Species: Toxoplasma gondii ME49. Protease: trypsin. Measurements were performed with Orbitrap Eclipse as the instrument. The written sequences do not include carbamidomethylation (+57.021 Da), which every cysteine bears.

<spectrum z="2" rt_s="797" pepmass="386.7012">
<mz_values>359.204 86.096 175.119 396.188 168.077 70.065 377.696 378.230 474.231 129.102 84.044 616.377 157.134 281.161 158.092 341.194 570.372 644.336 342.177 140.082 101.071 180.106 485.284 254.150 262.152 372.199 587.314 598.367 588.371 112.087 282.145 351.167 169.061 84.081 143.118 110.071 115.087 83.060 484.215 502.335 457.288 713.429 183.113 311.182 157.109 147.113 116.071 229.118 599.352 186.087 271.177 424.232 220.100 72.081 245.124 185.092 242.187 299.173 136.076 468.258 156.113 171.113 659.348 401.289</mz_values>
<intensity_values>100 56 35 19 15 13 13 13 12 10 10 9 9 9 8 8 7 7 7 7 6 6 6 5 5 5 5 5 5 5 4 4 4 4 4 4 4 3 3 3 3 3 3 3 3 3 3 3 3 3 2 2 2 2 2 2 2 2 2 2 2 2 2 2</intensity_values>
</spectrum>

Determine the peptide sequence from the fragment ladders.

With a charge of 2+, the precursor at m/z 386.7012 amounts to 771.388 Da as a neutral molecule.

The y series is read from the C-terminus and starts from water plus a proton (19.018):
y1 175.119: +156.101 = R
y2 262.152: +87.033 = S
y3 359.204: +97.052 = P
y4 474.231: +115.027 = D
y5 587.314: +113.083 = L/I
y6 644.336: +57.022 = G
Remaining mass between the last y ion and MH+: 128.06 = Q

b series, N-terminal end first, starting from the mass of a proton (1.007):
b2 186.087: +185.080 = possibly A + N, or G + Q (order not shown)
b3 299.173: +113.086 = L/I

With a calculated mass of 771.388 Da, QGLDPSR is the matched peptide. The steps do not tell L from I, so the letters chosen there are not shown by the ladders.

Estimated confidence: high
Interpreted peaks: 70.065 P immonium, 84.044 Q-NH3 immonium, 86.096 L/I immonium, 101.071 a1, 112.087 R-NH3 immonium, 143.118 int GL-CO, 157.109 y1-H2O, 158.092 a2, 168.077 b2-H2O, 169.061 b2-NH3, 171.113 int GL, 175.119 y1, 185.092 int PS, 186.087 b2, 229.118 int LD, 245.124 y2-NH3, 262.152 y2, 271.177 a3, 281.161 b3-H2O, 282.145 b3-NH3, 299.173 b3, 341.194 y3-H2O, 342.177 y3-NH3, 359.204 y3, 377.696 precursor-H2O^2, 396.188 b4-H2O, 474.231 y4, 587.314 y5, 644.336 y6